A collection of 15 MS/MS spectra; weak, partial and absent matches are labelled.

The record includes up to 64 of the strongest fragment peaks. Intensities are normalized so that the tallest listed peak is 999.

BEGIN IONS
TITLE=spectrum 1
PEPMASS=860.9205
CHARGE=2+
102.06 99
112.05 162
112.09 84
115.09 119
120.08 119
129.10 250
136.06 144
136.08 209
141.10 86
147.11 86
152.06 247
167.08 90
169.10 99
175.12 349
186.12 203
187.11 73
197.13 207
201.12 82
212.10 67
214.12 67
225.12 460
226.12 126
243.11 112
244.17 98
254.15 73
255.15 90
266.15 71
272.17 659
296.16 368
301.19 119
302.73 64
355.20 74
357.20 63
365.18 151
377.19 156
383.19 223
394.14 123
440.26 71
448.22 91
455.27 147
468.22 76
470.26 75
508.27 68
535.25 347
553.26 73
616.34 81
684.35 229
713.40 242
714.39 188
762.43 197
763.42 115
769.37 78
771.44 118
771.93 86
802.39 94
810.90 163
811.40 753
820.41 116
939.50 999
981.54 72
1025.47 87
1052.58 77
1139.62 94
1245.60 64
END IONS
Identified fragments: 939.50 -> y(9), 272.17 -> y(2), 225.12 -> b(2)-H3PO4, 296.16 -> b(3)-H3PO4, 175.12 -> y(1), 684.35 -> b(7)-H3PO4, 383.19 -> b(4)-H3PO4, 714.39 -> y(7), 455.27 -> y(4)-NH3, 394.14 -> b(3), 243.11 -> internal QGG, 1139.62 -> y(11), 255.15 -> y(2)-NH3, 112.09 -> imm R-NH3, 1052.58 -> y(10), 468.22 -> internal PQGGQ, 470.26 -> y(9)++
Putative peptide: (+42.01)-S(+79.97)LASTSLPQGGQSIPR 99%
Theoretical neutral mass: 1719.8193 Da; Mass error: +4.2 ppm; Share of listed intensity explained: 41%; Protein match: Uncharacterized protein (NCU04227, Q1K6U6); Location: 2-17; Order taken from the database: S1-A3, S4-T5, P8-Q9, G10-I14

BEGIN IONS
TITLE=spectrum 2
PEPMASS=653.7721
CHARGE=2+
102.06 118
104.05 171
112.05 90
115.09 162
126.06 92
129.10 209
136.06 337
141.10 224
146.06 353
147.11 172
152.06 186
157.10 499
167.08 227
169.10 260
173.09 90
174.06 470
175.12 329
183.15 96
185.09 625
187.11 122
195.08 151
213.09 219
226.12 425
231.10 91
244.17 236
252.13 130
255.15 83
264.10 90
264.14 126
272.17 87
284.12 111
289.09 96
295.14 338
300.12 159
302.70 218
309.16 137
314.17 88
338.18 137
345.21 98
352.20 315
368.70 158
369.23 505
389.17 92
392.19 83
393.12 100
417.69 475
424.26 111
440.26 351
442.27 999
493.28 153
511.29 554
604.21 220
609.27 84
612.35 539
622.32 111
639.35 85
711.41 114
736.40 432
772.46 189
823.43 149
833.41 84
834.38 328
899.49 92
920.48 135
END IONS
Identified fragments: 442.27 -> y(4), 511.29 -> y(5)-H3PO4, 417.69 -> y(7)++, 174.06 -> b(1), 736.40 -> y(7)-H3PO4, 146.06 -> a(1), 834.38 -> y(7), 129.10 -> y(1)-H2O, 147.11 -> y(1), 104.05 -> imm M, 300.12 -> internal DPS, 368.70 -> y(7)-H3PO4++, 823.43 -> y(8)-H3PO4, 920.48 -> y(9)-H3PO4, 424.26 -> y(4)-H2O, 393.12 -> internal PQS(+79.97), 345.21 -> y(3), 289.09 -> b(2), 639.35 -> y(6)-H3PO4, 609.27 -> y(5)
Putative peptide: (+42.01)-MDPSPQS(+79.97)PPTK 99%
Theoretical neutral mass: 1305.5312 Da; Mass error: -1.2 ppm; Share of listed intensity explained: 37%; Protein match: EKC/KEOPS complex subunit BUD32 (prk-11, A3RNH4); Location: 1-11; Order taken from the database: P3-S4, P5-Q6, P9-T10

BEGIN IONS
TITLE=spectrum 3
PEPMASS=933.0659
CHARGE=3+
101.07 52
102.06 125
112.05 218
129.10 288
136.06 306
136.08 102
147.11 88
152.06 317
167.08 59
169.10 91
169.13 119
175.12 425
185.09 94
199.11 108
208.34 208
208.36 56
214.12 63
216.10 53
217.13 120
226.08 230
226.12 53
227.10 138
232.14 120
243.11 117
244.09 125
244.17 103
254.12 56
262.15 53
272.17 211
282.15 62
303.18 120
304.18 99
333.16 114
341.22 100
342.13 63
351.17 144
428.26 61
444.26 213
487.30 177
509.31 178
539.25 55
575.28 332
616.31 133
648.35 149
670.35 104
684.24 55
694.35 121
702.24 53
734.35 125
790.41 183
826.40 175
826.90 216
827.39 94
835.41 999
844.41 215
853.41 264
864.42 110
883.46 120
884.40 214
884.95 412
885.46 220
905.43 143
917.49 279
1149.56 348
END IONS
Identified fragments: 175.12 -> y(1), 1149.56 -> y(10), 575.28 -> y(10)++, 853.41 -> y(16)++, 226.08 -> b(2)-H2O, 844.41 -> y(16)-H2O++, 790.41 -> y(7), 487.30 -> y(4), 905.43 -> y(8), 102.06 -> a(1), 244.09 -> b(2), 282.15 -> internal PPS, 216.10 -> a(2)
Putative peptide: ENEPPSS(+79.97)PSSPPSSSTPFDSSEPSKR 35% / ENEPPSSPSS(+79.97)PPSSSTPFDSSEPSKR 25% / ENEPPS(+79.97)SPSSPPSSSTPFDSSEPSKR 10% / ENEPPSSPS(+79.97)SPPSSSTPFDSSEPSKR 5% / none of these 25%

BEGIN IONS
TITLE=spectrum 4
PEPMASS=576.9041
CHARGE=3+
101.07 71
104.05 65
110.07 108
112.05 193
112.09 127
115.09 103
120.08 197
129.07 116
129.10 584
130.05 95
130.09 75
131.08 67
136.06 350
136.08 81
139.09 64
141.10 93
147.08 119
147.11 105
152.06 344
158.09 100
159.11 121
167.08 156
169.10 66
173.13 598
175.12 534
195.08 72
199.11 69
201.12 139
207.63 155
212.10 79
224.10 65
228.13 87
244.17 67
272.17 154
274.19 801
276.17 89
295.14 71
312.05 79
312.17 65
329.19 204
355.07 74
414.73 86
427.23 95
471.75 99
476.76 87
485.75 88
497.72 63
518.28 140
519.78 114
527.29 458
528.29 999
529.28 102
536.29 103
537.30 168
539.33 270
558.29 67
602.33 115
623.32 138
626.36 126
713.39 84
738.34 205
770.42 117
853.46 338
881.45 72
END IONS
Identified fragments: 274.19 -> y(2), 175.12 -> y(1), 738.34 -> y(6), 120.08 -> imm F, 518.28 -> y(4)-H2O, 623.32 -> y(5), 112.09 -> imm R-NH3, 536.29 -> y(4), 158.09 -> y(1)-NH3, 312.17 -> y(5)++
Putative peptide: S(+79.97)SSRS(+79.97)PTKDSFDVR 20% / SSSRS(+79.97)PT(+79.97)KDSFDVR 20% / SSS(+79.97)RS(+79.97)PTKDSFDVR 10% / S(+79.97)SSRSPT(+79.97)KDSFDVR 10% / none of these 40%

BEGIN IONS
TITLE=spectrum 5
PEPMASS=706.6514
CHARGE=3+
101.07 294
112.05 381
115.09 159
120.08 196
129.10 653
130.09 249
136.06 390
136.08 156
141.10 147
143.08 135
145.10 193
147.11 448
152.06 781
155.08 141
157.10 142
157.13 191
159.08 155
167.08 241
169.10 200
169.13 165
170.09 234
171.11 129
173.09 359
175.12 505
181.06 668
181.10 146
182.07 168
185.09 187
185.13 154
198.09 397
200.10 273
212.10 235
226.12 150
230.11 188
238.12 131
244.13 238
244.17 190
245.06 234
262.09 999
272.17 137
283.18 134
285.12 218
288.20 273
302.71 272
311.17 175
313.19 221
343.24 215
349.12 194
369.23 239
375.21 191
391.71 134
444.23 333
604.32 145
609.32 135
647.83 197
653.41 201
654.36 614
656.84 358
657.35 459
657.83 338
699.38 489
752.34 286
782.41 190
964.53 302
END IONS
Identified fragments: 175.12 -> y(1), 699.38 -> y(6), 444.23 -> b(4), 101.07 -> imm Q, 313.19 -> b(3), 157.13 -> a(2), 782.41 -> y(7)-H3PO4, 185.13 -> b(2), 391.71 -> y(7)-H3PO4++
Putative peptide: IAQMVAASST(+79.97)PTT(+79.97)PNALER 50% / IAQMVAASS(+79.97)TPTT(+79.97)PNALER 25% / IAQMVAAS(+79.97)STPTT(+79.97)PNALER 10% / none of these 15%
Protein match: Uncharacterized protein (NCU01908, Q7SH98); Location: 97-115

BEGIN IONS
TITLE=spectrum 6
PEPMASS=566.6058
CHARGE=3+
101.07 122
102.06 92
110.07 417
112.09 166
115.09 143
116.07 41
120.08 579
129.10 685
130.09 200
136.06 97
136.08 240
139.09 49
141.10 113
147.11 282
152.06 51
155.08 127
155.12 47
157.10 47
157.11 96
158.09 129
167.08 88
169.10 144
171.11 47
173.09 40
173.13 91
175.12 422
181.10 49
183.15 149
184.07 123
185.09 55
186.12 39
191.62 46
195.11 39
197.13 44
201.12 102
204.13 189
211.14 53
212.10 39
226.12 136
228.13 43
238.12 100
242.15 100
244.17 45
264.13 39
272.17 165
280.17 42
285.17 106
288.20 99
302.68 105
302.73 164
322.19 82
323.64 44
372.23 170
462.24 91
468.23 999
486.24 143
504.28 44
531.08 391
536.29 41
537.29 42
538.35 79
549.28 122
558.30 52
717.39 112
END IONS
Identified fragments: 129.10 -> y(1)-H2O, 147.11 -> y(1), 136.08 -> imm Y, 130.09 -> y(1)-NH3, 204.13 -> y(2), 372.23 -> y(4), 112.09 -> imm R-NH3, 101.07 -> imm Q, 157.11 -> b(2)++, 102.06 -> imm E, 191.62 -> b(3)-H3PO4++, 323.64 -> b(5)-H2O++, 186.12 -> y(2)-H2O
Putative peptide: RRS(+79.97)PSIQYEEPAGK 50% / RRSPSIQY(+79.97)EEPAGK 30% / RRSPS(+79.97)IQYEEPAGK 5%
Protein match: AAA+ ATPase domain-containing protein (NCU06484, Q7RYJ0); Location: 486-499

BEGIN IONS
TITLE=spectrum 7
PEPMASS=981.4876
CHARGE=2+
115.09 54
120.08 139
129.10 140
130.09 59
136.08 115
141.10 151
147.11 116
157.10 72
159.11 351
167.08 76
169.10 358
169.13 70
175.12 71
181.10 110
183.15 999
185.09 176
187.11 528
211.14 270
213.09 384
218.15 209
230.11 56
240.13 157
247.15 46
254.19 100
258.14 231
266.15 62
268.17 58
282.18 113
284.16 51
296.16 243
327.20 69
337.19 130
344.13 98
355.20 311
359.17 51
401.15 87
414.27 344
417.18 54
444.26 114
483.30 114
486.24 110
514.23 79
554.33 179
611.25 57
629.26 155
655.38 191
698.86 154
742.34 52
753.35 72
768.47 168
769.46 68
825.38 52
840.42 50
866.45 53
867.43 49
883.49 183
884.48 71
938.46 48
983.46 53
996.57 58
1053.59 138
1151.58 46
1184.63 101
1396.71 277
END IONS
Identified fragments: 183.15 -> internal PI-CO, 187.11 -> b(2), 213.09 -> internal PD, 169.10 -> b(2)-H2O, 159.11 -> a(2), 414.27 -> y(4), 355.20 -> b(4), 1396.71 -> y(14)-H3PO4, 211.14 -> internal PI, 258.14 -> b(3), 218.15 -> y(2), 655.38 -> y(7)-H3PO4, 883.49 -> y(9)-H3PO4, 554.33 -> y(6)-H3PO4, 185.09 -> internal PD-CO, 768.47 -> y(8)-H3PO4, 240.13 -> b(3)-H2O, 629.26 -> internal PDMGLD, 698.86 -> y(14)-H3PO4++, 129.10 -> y(1)-H2O, 1053.59 -> y(11)-H3PO4, 337.19 -> b(4)-H2O, 147.11 -> y(1), 483.30 -> y(5)-H3PO4, 282.18 -> internal API, 1184.63 -> y(12)-H3PO4, 344.13 -> internal PDM, 401.15 -> internal PDMG, 514.23 -> internal PDMGL, 753.35 -> y(7), 327.20 -> a(4), 130.09 -> y(1)-NH3, 268.17 -> internal VAP, 996.57 -> y(10)-H3PO4, 417.18 -> internal DMGL, 1151.58 -> y(11)
Putative peptide: SVAPIPDMGLDLTAS(+79.97)PVAK 99%
Theoretical neutral mass: 1960.9581 Da; Mass error: +1.3 ppm; Share of listed intensity explained: 76%; Protein match: Uncharacterized protein (NCU07875, Q7SAR9); Location: 152-170; Order taken from the database: S1-V2, I5-M8, G9-L12, T13-S15, P16-V17

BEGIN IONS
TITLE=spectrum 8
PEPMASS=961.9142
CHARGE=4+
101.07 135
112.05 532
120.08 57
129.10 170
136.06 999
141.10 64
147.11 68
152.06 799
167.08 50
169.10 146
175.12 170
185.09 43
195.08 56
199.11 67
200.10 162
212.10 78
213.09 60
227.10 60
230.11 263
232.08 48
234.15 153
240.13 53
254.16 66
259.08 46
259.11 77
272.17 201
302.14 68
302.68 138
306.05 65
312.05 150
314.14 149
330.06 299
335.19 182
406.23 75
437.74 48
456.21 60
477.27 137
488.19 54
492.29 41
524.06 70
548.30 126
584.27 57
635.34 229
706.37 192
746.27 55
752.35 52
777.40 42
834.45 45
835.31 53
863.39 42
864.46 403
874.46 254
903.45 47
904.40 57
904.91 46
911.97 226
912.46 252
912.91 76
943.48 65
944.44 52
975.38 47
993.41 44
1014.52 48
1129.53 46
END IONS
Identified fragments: 230.11 -> internal ASA, 874.46 -> y(10), 635.34 -> y(7), 706.37 -> y(8), 335.19 -> y(3), 129.10 -> y(1)-H2O, 234.15 -> y(2), 314.14 -> internal PES, 477.27 -> y(5), 101.07 -> imm Q, 548.30 -> y(6), 212.10 -> internal ASA-H2O, 406.23 -> y(4), 147.11 -> y(1), 302.14 -> b(3), 943.48 -> y(11)-H3PO4, 456.21 -> internal PESAA, 584.27 -> internal PESAAQ, 746.27 -> b(7)-H2O, 835.31 -> b(8), 240.13 -> internal PAA, 437.74 -> y(10)++, 1014.52 -> y(12)-H3PO4, 975.38 -> b(10)-H2O, 777.40 -> y(9)
Putative peptide: SDVEM(+15.99)ADASAAQTPAPESAAQTQQTDDAS(+79.97)PAASAAATSK 75% / SDVEM(+15.99)ADASAAQT(+79.97)PAPESAAQTQQTDDASPAASAAATSK 5% / SDVEM(+15.99)ADAS(+79.97)AAQTPAPESAAQTQQTDDASPAASAAATSK 5%
Protein match: PWWP domain-containing protein (crf4-3, Q7SH45); Location: 103-141

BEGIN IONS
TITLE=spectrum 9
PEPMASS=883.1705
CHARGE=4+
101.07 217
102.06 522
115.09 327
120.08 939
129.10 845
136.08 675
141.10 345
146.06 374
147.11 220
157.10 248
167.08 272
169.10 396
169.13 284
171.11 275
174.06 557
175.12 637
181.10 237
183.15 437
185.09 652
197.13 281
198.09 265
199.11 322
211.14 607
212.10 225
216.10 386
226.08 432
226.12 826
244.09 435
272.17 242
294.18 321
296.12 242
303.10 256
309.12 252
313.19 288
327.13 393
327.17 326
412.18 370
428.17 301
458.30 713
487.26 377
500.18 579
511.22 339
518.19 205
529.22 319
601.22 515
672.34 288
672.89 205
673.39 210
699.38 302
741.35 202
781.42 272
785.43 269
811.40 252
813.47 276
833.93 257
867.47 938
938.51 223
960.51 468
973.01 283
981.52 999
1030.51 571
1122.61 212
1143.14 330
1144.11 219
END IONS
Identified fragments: 981.52 -> y(18)-H3PO4++, 175.12 -> y(1), 500.18 -> b(4)-H2O, 1030.51 -> y(18)++, 174.06 -> b(1), 102.06 -> imm E, 601.22 -> b(5)-H2O, 146.06 -> a(1), 1143.14 -> y(21)-H3PO4++, 781.42 -> y(14)-H3PO4++, 303.10 -> b(2), 101.07 -> imm Q, 518.19 -> b(4)
Putative peptide: (+42.01)-MENTTPSENTPLLPTTTPSS(+79.97)PDVSRPTRPQR 25% / (+42.01)-MENTTPSENTPLLPTTTPS(+79.97)SPDVSRPTRPQR 20% / none of these 55%

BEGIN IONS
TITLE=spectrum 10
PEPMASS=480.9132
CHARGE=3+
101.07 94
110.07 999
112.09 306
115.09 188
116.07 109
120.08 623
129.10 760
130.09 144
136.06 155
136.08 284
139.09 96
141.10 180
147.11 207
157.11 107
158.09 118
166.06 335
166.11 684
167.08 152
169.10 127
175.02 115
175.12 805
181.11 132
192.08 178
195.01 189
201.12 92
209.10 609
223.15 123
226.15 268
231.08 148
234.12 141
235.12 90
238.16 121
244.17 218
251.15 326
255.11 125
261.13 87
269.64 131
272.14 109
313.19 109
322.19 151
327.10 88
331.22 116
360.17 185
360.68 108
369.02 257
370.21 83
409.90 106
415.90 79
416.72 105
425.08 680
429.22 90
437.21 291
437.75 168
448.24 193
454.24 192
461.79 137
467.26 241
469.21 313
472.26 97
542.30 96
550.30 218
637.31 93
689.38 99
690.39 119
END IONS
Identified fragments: 110.07 -> imm H, 129.10 -> y(1)-H2O, 209.10 -> b(2), 437.21 -> b(4), 226.15 -> y(2)-H2O, 467.26 -> y(5)-H3PO4, 244.17 -> y(2), 550.30 -> b(5), 147.11 -> y(1), 322.19 -> b(3), 130.09 -> y(1)-NH3, 313.19 -> y(3)-H3PO4, 370.21 -> y(4)-H3PO4
Putative peptide: AHLDIPKTPGS(+79.97)PK 70% / AHLDIPKT(+79.97)PGSPK 30%
Protein match: E3 ubiquitin-protein ligase (ubr1, Q7SGT6); Location: 520-532

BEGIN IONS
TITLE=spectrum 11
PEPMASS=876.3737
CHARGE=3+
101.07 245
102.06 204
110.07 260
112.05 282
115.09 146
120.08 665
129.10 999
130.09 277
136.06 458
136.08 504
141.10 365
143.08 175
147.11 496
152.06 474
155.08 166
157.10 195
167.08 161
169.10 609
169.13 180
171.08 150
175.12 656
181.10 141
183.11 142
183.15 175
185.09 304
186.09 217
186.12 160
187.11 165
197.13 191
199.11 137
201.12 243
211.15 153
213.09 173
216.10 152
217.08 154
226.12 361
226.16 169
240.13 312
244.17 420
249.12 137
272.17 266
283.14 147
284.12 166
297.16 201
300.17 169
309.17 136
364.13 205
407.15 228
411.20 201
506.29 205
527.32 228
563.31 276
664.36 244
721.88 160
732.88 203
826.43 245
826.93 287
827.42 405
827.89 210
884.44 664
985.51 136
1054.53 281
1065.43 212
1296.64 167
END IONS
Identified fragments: 884.44 -> y(8), 175.12 -> y(1), 136.08 -> imm Y, 827.42 -> y(7), 226.12 -> internal GAP, 240.13 -> internal APA, 1054.53 -> y(10), 563.31 -> y(5), 110.07 -> imm H, 101.07 -> imm Q, 664.36 -> y(6), 407.15 -> b(3)-H3PO4, 186.09 -> internal AGG, 1065.43 -> b(10)-H3PO4, 506.29 -> y(4), 732.88 -> y(15)++, 411.20 -> internal PAGGQ, 297.16 -> internal GAPA, 1296.64 -> y(13), 283.14 -> internal PAGG
Putative peptide: S(+79.97)RT(+79.97)PM(+15.99)TGQGAPAGGQGIGYTGPPHR 80% / SRT(+79.97)PM(+15.99)T(+79.97)GQGAPAGGQGIGYTGPPHR 5% / none of these 15%
Protein match: RNP domain-containing protein (NCU02404, V5ILJ4); Location: 46-70

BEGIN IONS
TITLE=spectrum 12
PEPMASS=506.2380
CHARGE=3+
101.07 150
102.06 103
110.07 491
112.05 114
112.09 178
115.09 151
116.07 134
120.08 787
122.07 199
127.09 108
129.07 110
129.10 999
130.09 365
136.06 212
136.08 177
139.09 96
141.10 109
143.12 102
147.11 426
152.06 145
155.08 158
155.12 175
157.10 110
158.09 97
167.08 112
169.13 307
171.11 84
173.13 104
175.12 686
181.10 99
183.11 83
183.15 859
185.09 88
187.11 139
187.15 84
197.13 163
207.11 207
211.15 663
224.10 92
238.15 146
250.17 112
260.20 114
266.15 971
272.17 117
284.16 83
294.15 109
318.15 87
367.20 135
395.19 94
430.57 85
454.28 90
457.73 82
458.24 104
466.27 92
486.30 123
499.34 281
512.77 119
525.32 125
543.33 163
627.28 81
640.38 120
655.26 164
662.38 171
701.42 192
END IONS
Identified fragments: 129.10 -> y(1)-H2O, 120.08 -> imm F, 110.07 -> imm H, 147.11 -> y(1), 130.09 -> y(1)-NH3, 662.38 -> y(6), 101.07 -> imm Q, 525.32 -> y(5), 512.77 -> y(9)++, 260.20 -> y(2), 294.15 -> b(3)-H3PO4, 395.19 -> b(4)-H3PO4, 454.28 -> y(4)
Putative peptide: (-17.03)-QS(+79.97)LTSFQHAGHLK 90% / (-17.03)-QSLT(+79.97)SFQHAGHLK 5%
Theoretical neutral mass: 1515.6871 Da; Mass error: +3.3 ppm; Share of listed intensity explained: 30%; Protein match: NADP-specific glutamate dehydrogenase (gdh, P00369); Location: 279-291; Order taken from the database: Q1-T4, S5-Q7, G10-H11

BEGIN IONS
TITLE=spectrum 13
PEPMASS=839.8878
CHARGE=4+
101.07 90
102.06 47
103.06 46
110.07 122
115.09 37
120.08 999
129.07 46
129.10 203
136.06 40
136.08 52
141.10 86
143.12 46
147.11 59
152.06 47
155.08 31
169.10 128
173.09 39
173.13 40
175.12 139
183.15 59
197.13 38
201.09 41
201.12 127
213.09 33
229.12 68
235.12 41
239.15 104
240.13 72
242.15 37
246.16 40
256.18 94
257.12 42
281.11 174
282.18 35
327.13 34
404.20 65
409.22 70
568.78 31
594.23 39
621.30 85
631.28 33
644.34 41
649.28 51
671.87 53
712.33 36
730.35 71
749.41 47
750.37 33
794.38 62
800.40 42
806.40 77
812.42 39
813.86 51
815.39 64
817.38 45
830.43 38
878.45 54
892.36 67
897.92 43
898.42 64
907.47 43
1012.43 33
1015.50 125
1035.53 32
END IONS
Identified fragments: 120.08 -> b(2)-NH3++, 175.12 -> y(1), 169.10 -> internal AP, 201.12 -> internal DL-CO, 1015.50 -> y(8), 110.07 -> imm H, 239.15 -> b(2)-NH3, 256.18 -> b(2), 101.07 -> imm Q, 141.10 -> internal AP-CO, 621.30 -> y(5), 240.13 -> internal APA, 409.22 -> y(3), 229.12 -> internal DL, 892.36 -> b(7), 794.38 -> b(7)-H3PO4, 878.45 -> y(7), 102.06 -> imm E, 907.47 -> b(8)-H3PO4, 257.12 -> internal QQ, 242.15 -> internal LQ, 327.13 -> internal PDN, 631.28 -> b(10)++, 213.09 -> internal PD, 1035.53 -> b(9)-H3PO4
Putative peptide: VRPS(+79.97)QEDLQQLDAPAPDNTWHEKPDFSR 90%
Theoretical neutral mass: 3355.5259 Da; Mass error: -1.1 ppm; Share of listed intensity explained: 57%; Protein match: Uncharacterized protein (NCU06265, Q7SB48); Location: 175-202; Order taken from the database: V1-R2, P3-D7, L8-Q10, L11-W20, E22-K23, P24-D25, F26-S27

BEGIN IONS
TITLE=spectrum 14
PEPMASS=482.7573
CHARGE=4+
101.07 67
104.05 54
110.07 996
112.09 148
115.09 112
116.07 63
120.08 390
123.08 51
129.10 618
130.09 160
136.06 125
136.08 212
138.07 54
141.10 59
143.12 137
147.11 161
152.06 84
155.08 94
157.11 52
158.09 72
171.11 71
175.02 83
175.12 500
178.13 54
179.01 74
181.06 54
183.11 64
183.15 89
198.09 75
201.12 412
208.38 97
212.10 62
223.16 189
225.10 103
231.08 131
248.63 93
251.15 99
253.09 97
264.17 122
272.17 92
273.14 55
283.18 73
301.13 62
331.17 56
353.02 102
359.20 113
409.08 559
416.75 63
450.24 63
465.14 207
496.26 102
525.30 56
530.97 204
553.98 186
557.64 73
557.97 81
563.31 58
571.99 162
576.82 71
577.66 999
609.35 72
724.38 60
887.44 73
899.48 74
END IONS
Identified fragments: 175.12 -> y(1), 530.97 -> y(14)+++, 112.09 -> imm R-NH3, 143.12 -> a(2), 899.48 -> y(8), 158.09 -> y(1)-NH3, 171.11 -> b(2), 576.82 -> y(10)++, 101.07 -> imm Q, 450.24 -> y(8)++, 104.05 -> imm M, 157.11 -> y(1)-H2O
Putative peptide: VAS(+79.97)PGRKPRPPSMAQLR 90%
Theoretical neutral mass: 1926.9975 Da; Mass error: +1.3 ppm; Share of listed intensity explained: 15%; Protein match: GTPase activating protein (NCU06362, Q7S9U4); Location: 213-229; Order taken from the database: V1-A2, P4-K7, P8-R9, P10-L16

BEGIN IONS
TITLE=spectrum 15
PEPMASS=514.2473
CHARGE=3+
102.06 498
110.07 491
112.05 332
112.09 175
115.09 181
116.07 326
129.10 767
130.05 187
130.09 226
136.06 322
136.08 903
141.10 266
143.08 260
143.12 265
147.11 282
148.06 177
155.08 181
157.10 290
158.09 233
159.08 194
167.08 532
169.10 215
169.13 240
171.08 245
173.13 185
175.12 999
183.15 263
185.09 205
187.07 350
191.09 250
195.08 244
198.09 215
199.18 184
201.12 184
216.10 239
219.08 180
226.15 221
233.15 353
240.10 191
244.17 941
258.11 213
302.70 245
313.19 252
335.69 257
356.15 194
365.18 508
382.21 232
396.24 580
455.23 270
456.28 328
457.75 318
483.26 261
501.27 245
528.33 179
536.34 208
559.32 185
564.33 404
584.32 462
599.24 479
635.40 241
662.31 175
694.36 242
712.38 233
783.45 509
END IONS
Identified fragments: 244.17 -> y(2), 129.10 -> a(2), 102.06 -> imm E, 599.24 -> y(5), 157.10 -> b(2), 147.11 -> y(1), 455.23 -> b(5)-H2O, 313.19 -> y(3)-H3PO4, 501.27 -> y(5)-H3PO4, 130.09 -> y(1)-NH3, 226.15 -> y(2)-H2O
Putative peptide: VGTNTIGEAVTSS(+79.97)PK 75% / VGTNTIGEAVT(+79.97)SSPK 10% / VGTNTIGEAVTS(+79.97)SPK 5%
Protein match: SET-3 (set-3, Q7SDP1); Location: 391-405

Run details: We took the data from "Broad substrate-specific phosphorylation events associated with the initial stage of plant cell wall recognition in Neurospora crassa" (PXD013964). The sample was sourced from Neurospora crassa. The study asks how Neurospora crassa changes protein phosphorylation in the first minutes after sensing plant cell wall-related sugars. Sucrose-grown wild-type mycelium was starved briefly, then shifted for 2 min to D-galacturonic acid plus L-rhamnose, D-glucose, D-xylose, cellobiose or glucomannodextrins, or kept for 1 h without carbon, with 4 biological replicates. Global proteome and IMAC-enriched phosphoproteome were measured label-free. Cleavage enzyme: trypsin. Spectra from Q Exactive.